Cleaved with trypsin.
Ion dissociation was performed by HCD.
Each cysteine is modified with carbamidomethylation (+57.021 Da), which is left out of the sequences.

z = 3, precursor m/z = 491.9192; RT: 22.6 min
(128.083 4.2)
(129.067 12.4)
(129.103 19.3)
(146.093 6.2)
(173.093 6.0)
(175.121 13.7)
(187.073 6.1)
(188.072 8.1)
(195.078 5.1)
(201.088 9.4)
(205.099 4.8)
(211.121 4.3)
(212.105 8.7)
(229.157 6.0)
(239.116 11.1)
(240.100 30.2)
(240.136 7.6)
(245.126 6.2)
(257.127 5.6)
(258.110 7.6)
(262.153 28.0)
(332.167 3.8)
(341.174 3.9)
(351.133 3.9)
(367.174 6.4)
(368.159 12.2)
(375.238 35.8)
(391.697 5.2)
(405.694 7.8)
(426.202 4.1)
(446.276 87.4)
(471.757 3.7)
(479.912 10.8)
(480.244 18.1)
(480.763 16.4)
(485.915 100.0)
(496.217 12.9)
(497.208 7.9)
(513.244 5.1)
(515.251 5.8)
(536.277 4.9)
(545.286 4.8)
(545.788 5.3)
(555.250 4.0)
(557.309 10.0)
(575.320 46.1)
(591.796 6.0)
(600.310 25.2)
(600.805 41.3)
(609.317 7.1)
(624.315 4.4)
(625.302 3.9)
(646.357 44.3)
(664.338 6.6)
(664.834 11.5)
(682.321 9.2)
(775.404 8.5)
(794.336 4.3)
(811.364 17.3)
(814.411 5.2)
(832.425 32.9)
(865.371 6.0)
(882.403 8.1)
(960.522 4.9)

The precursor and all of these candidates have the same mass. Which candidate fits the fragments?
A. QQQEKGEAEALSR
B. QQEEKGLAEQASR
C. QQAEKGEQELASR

Choose A, QQQEKGEAEALSR. Matched b and y fragment ions: 13 for A, 4 for B and 7 for C.

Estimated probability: 99%
Assigned peaks: precursor-H2O 3+ = 485.915; y4 = 446.276; y5 = 575.320; y6 = 646.357; y11-NH3 2+ = 600.805; y3 = 375.238; y8 = 832.425; b2-NH3 = 240.100; y2 = 262.153; y11-H2O 2+ = 600.310; b7-NH3 = 811.364; y9 2+ = 480.763; y1 = 175.121; b4-H2O = 496.217; b3-NH3 = 368.159; y12-NH3 2+ = 664.834; b2-H2O = 239.116; y5-H2O = 557.309; EA internal = 201.088; b6-NH3 = 682.321; y7 = 775.404; b8-NH3 = 882.403; b4-NH3 = 497.208; b7-H2O 2+ = 405.694; QE internal = 258.110; y11 2+ = 609.317; y12-H2O 2+ = 664.338; b3-H2O = 367.174; y2-NH3 = 245.126; GE internal = 187.073; EA-CO internal = 173.093; b2 = 257.127; y10 2+ iso1 = 545.788; y8-H2O = 814.411; y9 = 960.522; y10-H2O 2+ = 536.277; y10 2+ = 545.286; b5-H2O = 624.315; b5-NH3 = 625.302; b6-H2O 2+ = 341.174; y9-H2O 2+ = 471.757